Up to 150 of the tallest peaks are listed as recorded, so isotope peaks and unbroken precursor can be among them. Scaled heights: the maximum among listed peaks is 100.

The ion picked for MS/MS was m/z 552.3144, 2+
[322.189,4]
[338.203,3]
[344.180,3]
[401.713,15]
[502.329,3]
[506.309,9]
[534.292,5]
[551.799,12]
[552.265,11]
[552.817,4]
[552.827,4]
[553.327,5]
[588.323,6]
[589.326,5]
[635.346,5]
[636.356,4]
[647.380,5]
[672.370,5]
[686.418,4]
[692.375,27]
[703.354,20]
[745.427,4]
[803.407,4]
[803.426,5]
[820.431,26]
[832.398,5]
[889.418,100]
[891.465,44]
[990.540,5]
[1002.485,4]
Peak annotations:
322.189,y2
506.309,y4
635.346,y5
692.375,y6
820.431,y7
891.465,y8
990.540,y9
803.407,y7-NH3
401.713,y7-H2O 2+
Call: LVAQGEALFR (confident)
Elemental formula: C50H82N14O14
Theoretical neutral mass: 1102.6135 Da
Bonds covered: 7 of 9
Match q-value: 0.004

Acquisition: Protein cleavage by trypsin. Spectra were acquired on timsTOF HT.